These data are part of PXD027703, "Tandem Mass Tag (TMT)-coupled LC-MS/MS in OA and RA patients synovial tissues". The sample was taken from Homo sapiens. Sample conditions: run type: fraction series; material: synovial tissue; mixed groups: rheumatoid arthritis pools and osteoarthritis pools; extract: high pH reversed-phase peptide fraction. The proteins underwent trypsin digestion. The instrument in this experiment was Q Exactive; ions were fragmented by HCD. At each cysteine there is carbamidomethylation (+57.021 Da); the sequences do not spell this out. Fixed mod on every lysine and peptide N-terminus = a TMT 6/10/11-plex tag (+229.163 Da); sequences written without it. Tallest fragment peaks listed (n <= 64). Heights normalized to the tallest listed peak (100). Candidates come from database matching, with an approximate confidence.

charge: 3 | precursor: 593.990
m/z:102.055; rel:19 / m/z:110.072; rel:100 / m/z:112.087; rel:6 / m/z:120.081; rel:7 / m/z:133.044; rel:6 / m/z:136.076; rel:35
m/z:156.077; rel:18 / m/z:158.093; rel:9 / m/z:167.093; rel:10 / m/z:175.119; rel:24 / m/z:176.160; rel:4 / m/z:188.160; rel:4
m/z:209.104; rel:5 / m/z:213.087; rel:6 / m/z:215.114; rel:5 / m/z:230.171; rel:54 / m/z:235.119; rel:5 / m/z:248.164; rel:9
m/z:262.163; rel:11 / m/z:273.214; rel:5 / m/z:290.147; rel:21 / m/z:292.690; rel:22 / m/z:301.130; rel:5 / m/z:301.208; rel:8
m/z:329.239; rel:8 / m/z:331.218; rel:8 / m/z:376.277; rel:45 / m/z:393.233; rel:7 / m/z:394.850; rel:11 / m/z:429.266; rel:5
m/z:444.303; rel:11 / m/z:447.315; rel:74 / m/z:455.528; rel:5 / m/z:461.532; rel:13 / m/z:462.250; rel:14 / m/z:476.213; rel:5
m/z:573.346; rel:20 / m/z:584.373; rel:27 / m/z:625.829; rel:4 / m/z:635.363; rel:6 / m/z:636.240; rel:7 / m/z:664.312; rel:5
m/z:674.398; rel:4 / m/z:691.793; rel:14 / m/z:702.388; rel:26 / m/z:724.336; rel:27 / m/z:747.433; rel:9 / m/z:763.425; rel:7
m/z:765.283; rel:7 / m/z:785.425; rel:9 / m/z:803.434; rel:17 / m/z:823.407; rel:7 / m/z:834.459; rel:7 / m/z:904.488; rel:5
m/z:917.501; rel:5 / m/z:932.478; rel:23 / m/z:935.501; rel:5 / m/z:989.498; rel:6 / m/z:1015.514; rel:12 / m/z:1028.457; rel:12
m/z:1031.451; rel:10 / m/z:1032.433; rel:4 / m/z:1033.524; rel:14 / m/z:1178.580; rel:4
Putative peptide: TLEETETYHAK - firm
Formula: C73[13C]8H128N16[15N]2O26
Monoisotopic mass: 1778.9456 Da
Share of listed intensity explained: 60%
Backbone bonds with an ion: 10 of 10
Measured neutral mass: 1778.948 Da
Residues whose order the peaks leave open: none
Identified fragments:
376.277  y1
447.315  y2
584.373  y3
292.690  y3(2+)
747.433  y4
331.218  b1
444.303  b2
573.346  b3
702.388  b4
803.434  b5
932.478  b6
1033.524  b7
785.425  b5-18
1015.514  b7-18
1178.580  b8-18
904.488  a6
209.104  int. HA
301.130  int. YH
102.055  imm E
110.072  imm H
136.076  imm Y
230.171  whole tag